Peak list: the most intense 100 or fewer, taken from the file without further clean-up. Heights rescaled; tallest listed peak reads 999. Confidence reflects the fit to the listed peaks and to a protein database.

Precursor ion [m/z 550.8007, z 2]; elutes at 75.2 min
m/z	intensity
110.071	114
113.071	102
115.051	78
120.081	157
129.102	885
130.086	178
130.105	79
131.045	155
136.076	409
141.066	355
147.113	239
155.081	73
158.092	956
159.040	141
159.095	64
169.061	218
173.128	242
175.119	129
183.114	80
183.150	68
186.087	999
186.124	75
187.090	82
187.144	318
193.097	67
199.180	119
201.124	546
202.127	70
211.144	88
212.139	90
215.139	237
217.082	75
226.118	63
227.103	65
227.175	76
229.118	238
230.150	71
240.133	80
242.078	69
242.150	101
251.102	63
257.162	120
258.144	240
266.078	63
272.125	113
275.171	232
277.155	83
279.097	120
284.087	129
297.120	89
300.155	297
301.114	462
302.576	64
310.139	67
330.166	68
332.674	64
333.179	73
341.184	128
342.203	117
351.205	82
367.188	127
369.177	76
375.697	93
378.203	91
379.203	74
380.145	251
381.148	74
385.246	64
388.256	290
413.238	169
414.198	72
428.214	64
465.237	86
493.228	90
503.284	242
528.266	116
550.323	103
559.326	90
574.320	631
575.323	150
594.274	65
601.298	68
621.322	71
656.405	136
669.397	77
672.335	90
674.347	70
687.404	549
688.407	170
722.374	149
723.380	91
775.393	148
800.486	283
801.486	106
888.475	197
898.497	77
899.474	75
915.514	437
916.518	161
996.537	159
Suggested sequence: NADLLADLQK 0.99
PTMs: none
Calculated mass: 1099.5873 Da
Matched intensity: 51%
Bonds covered: 8 of 9
Taxon: Tenebrio molitor
Stretches of unproven order: N1-A2
Peak assignments: b2 = 186.087, a2 = 158.092, y1-H2O = 129.102, y5 = 574.320, y6 = 687.404, b3 = 301.114, y8 = 915.514, int(ADL) = 300.155, y3 = 388.256, y7 = 800.486, y4 = 503.284, y2-NH3 = 258.144, y1 = 147.113, y2 = 275.171, b2-NH3 = 169.061, y1-NH3 = 130.086, y6 iso1 = 688.407, int(ADLL) = 413.238, y8 iso1 = 916.518, y5 iso1 = 575.323, b3-NH3 = 284.087, y2-H2O = 257.162, int(DLL) = 342.203, y7 iso1 = 801.486, b2 iso1 = 187.090, y1-H2O iso1 = 130.105, y6-H2O = 669.397, b4 = 414.198, int(ADLQ) = 428.214, a2 iso1 = 159.095

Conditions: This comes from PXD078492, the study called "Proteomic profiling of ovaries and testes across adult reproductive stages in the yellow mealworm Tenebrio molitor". Origin (species): Tenebrio molitor. Sample details: material: ovary; time: 1 days post-eclosion. Protein digestion was performed with trypsin. Mass spectrometer: Q Exactive HF. Fragmentation method: HCD.